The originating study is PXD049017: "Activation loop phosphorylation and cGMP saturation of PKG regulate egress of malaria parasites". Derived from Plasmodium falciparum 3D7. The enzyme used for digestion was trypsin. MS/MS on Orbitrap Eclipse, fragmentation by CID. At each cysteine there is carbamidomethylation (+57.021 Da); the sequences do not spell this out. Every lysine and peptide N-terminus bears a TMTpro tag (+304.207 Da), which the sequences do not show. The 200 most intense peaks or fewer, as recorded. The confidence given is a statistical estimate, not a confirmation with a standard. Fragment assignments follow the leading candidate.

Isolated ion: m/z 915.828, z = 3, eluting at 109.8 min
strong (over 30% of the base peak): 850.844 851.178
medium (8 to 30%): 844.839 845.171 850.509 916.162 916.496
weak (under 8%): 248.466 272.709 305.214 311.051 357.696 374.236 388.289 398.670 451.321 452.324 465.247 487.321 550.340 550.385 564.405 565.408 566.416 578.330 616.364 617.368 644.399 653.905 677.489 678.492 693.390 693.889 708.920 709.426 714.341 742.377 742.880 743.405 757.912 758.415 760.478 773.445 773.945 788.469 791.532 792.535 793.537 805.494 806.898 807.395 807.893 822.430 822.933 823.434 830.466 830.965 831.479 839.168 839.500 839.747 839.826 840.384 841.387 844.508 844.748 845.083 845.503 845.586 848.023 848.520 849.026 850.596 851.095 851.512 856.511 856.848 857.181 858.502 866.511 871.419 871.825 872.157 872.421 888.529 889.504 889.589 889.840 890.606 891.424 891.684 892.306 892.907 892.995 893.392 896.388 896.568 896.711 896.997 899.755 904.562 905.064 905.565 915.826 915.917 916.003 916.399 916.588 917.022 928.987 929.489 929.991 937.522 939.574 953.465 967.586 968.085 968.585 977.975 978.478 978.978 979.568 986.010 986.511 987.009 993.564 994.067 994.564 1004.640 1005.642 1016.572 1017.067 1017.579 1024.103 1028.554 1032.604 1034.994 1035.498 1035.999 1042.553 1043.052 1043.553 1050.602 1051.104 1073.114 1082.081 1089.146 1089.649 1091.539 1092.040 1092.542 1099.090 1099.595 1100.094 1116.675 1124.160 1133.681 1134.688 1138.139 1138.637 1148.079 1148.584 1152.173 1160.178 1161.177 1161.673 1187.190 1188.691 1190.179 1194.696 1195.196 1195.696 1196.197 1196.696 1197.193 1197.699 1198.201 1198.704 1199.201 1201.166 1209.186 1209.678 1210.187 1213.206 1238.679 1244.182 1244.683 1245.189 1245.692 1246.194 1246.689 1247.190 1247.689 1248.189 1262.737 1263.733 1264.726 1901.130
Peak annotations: 451.321 (y1 +K) | 564.405 (y2 +L) | 677.489 (y3 +I) | 791.532 (y4 +N) | 890.606 (y5 +V) | 1004.640 (y6 +N) | 1133.681 (y7 +E) | 1262.737 (y8 +E) | 848.023 (y9 2+ +K) | 904.562 (y10 2+ +L) | 1016.572 (y12 2+ +GS(ph)) | 714.341 (b3 +S(ph)LE) | 742.377 (b7 2+) | 806.898 (b8 2+ +E) | 871.419 (b9 2+ +E) | 977.975 (b11 2+ +NV) | 1034.994 (b12 2+ +N) | 1091.539 (b13 2+ +I) | 1148.079 (b14 2+ +L) | 967.586 (y12-H3PO4 2+) | 487.321 (b2-H3PO4) | 616.364 (b3-H3PO4) | 840.384 (b5-H3PO4) | 953.465 (b6-H3PO4) | 693.390 (b7-H3PO4 2+) | 757.912 (b8-H3PO4 2+) | 822.430 (b9-H3PO4 2+) | 928.987 (b11-H3PO4 2+) | 986.010 (b12-H3PO4 2+) | 1042.553 (b13-H3PO4 2+) | 1099.090 (b14-H3PO4 2+) | 915.826 (precursor 3+) | 305.214 (whole tag) | 452.324 (y1 13C) | 565.408 (y2 13C) | 566.416 (y2 13C2) | 617.368 (b3-H3PO4 13C) | 678.492 (y3 13C) | 693.889 (b7-H3PO4 2+ 13C) | 742.880 (b7 2+ 13C) | 758.415 (b8-H3PO4 2+ 13C) | 792.535 (y4 13C) | 793.537 (y4 13C2) | 807.395 (b8 2+ 13C) | 807.893 (b8 2+ 13C2) | 841.387 (b5-H3PO4 13C) | 848.520 (y9 2+ 13C) | 849.026 (y9 2+ 13C2) | 929.489 (b11-H3PO4 2+ 13C) | 929.991 (b11-H3PO4 2+ 13C2) | 978.478 (b11 2+ 13C) | 978.978 (b11 2+ 13C2) | 986.511 (b12-H3PO4 2+ 13C) | 987.009 (b12-H3PO4 2+ 13C2) | 1005.642 (y6 13C) | 1017.067 (y12 2+ 13C) | 1035.498 (b12 2+ 13C) | 1035.999 (b12 2+ 13C2) | 1043.052 (b13-H3PO4 2+ 13C) | 1043.553 (b13-H3PO4 2+ 13C2) | 1099.595 (b14-H3PO4 2+ 13C) | 1100.094 (b14-H3PO4 2+ 13C2) | 1134.688 (y7 13C)
Interpretation: S(ph)LEGS(ph)LKEENVNILK
Match confidence: near certain, 99%
Calculated monoisotopic mass: 2744.4584 Da | Intensity explained: 21% | Bonds covered: 11 of 14 | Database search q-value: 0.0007 | Species: Plasmodium falciparum | Measured neutral mass: 2744.462 Da